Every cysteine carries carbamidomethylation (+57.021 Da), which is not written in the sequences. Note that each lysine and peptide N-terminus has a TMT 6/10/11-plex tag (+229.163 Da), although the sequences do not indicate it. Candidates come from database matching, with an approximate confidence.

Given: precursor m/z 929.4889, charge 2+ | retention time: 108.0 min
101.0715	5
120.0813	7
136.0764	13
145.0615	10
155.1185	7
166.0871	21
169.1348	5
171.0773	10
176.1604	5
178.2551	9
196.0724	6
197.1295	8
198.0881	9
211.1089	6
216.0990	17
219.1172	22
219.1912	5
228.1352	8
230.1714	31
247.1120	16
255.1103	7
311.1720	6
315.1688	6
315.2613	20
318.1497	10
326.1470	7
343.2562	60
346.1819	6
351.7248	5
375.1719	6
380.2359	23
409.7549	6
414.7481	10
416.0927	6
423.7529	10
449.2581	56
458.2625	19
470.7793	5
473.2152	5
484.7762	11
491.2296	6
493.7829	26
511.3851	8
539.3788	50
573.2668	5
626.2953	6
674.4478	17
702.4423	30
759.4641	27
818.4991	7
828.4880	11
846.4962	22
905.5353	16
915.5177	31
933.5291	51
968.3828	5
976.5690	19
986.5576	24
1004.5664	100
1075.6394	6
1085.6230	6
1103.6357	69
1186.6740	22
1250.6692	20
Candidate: LPVYGSSAVM[Oxidation]VQSGAF
Certainty: 0.99
Modified residues: oxidation on M10; Chemical formula: C81[13C]4H133N18[15N]O25S; Cleavages seen: 10 of 15; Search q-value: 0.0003; From protein: ABC transporter substrate-binding protein (Dhaf_1947, B8FR72); Residues: 246-261; Observed mass: 1856.963 Da
Marked peaks:
166.0871 y1+ +F
343.2562 b1+ +L
539.3788 b3+ +PV
702.4423 b4+ +Y
759.4641 b5+ +G
846.4962 b6+ +S
933.5291 b7+ +S
1004.5664 b8+ +A
1103.6357 b9+ +V
1250.6692 b10+ +M[Oxidation]
491.2296 y5-H2O+
828.4880 b6-H2O+
915.5177 b7-H2O+
986.5576 b8-H2O+
1085.6230 b9-H2O+
1186.6740 b10-CH4SO+
315.2613 a1+
511.3851 a3+
674.4478 a4+
818.4991 a6+
905.5353 a7+
976.5690 a8+
1075.6394 a9+
145.0615 GS internal
169.1348 PV-CO internal
197.1295 PV internal
198.0881 QS-H2O internal
216.0990 QS internal
219.1172 VM[Oxidation]-CO internal
228.1352 VQ internal
247.1120 VM[Oxidation] internal
315.1688 VQS internal
318.1497 AVM[Oxidation] internal
346.1819 VM[Oxidation]V internal
375.1719 M[Oxidation]VQ internal
101.0715 Q immonium
120.0813 F immonium
136.0764 Y immonium
230.1714 intact tag

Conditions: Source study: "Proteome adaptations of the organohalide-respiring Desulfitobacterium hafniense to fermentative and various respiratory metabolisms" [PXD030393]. The analysed material came from Desulfitobacterium hafniense DCB-2. The sample: strain: DCB-2; material: cells; extract: OFF-Gel peptide fraction; fraction: 06. enzyme=trypsin. The peptide ions were fragmented by HCD; the mass spectrometer was Orbitrap Fusion Lumos.